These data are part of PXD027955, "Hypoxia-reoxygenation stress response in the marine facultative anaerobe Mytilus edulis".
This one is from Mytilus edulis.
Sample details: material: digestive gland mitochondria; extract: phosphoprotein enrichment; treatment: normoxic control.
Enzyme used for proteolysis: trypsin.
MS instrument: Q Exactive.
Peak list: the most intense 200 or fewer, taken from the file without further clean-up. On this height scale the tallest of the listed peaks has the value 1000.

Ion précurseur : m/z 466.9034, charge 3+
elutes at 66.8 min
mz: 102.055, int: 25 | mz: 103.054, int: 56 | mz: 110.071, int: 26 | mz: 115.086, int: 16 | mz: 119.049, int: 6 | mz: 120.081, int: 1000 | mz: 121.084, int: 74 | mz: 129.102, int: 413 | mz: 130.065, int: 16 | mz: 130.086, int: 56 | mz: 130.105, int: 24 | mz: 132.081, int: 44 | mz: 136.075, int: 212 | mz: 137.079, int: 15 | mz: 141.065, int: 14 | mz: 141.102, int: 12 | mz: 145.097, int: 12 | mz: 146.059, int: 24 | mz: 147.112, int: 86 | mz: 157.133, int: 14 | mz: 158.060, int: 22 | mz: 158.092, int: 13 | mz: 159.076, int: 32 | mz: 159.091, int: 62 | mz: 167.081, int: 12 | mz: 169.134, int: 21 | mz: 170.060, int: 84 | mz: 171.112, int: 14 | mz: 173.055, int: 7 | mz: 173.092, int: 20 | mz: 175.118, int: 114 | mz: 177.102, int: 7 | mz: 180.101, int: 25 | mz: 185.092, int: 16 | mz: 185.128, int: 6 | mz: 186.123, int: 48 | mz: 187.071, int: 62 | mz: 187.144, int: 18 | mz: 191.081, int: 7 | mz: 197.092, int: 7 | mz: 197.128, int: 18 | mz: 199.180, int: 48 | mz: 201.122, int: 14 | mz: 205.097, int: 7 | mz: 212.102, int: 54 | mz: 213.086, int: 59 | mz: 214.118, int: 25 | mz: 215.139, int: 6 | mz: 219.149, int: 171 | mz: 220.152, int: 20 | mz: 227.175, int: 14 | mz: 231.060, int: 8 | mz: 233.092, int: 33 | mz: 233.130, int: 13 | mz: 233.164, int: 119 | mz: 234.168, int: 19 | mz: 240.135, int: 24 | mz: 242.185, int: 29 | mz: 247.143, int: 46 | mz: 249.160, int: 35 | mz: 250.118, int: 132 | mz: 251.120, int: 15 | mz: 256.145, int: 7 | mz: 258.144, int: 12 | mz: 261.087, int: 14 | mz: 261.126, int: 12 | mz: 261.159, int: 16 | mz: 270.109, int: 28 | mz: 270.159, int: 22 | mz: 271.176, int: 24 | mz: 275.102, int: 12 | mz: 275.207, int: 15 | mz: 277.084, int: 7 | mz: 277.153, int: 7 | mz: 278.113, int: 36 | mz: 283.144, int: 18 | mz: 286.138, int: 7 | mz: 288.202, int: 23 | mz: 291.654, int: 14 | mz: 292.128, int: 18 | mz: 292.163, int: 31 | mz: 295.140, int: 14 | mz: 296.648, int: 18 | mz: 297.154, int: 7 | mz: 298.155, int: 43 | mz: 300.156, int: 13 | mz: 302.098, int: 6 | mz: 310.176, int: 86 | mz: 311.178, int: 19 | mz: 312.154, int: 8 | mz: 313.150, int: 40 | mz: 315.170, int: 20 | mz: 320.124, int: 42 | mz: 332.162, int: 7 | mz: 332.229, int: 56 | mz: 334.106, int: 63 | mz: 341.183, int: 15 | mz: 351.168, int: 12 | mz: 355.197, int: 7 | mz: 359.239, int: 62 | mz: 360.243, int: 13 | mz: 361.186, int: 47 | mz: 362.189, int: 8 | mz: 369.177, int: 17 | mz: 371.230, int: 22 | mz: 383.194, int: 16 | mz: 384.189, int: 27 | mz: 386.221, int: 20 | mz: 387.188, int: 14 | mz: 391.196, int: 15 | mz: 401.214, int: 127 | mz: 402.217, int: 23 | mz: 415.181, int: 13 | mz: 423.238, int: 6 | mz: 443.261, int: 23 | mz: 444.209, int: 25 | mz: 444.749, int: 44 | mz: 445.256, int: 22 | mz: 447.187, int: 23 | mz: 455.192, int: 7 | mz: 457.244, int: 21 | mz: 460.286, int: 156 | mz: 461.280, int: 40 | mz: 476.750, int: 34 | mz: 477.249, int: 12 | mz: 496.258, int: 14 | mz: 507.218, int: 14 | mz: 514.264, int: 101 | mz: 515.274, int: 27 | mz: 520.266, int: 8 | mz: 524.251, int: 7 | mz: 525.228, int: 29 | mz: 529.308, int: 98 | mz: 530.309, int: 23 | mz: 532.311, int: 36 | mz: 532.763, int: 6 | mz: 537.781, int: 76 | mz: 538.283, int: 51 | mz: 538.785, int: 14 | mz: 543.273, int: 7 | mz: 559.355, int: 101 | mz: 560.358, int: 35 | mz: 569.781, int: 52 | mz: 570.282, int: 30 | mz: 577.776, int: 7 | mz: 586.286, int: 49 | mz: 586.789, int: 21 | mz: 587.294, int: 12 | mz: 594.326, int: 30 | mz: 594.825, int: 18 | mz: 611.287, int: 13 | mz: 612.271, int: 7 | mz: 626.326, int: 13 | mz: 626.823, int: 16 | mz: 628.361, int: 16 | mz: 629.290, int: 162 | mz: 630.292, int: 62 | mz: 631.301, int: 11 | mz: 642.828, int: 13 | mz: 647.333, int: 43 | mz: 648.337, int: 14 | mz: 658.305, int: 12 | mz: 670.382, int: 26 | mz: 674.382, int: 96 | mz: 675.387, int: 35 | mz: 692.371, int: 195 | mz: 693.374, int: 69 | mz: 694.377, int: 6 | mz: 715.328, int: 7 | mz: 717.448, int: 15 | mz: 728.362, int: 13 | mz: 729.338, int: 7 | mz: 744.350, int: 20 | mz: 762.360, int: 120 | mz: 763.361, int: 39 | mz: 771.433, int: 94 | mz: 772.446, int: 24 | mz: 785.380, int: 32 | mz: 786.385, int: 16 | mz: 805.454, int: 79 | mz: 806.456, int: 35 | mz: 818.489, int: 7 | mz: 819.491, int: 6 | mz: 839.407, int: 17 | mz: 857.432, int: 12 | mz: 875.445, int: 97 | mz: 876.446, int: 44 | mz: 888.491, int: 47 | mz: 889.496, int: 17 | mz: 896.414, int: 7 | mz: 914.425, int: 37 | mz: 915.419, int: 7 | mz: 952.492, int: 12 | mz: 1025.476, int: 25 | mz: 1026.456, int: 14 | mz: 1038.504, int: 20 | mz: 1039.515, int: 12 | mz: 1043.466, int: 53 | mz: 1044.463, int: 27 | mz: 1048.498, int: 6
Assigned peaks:
  120.081 Imm-F
  129.102 y1-H2O
  136.075 Imm-Y
  219.149 a2
  762.360 y7
  875.445 y8
  147.112 y1
  121.084 Imm-F 13C
  130.086 y1-NH3
  332.229 y3
  361.186 b3
  247.143 b2
  876.446 y8 13C
  647.333 y6
  763.361 y7 13C
  532.311 y5
  102.055 Imm-E
  130.105 y1-H2O 13C
  443.261 y4-H2O
  220.152 a2 13C
  1038.504 y9
  744.350 y7-H2O
  137.079 Imm-Y 13C
  391.196 internal NYL
  275.207 y2
  507.218 b4-NH3
  496.258 a4
  648.337 y6 13C
  415.181 internal LDDA
  258.144 y5-NH3++
  857.432 y8-H2O
  362.189 b3 13C
  524.251 b4
  302.098 internal DDA
Ranking:
1. FVNYLDDAEGKK (confidence 99%)
Calculated monoisotopic mass: 1397.6827 Da
Share of listed intensity explained: 35%
Source protein: FNBP1 (MEDL_18823, A0A8S3R946)
Probably mixed in: WKPNTPDVTALR [z=3] - y1 175.118, y2 288.202, y3 359.239, y4 460.286, y5 559.355, y6 674.382, y7 771.433, b7 839.407, b9 1039.515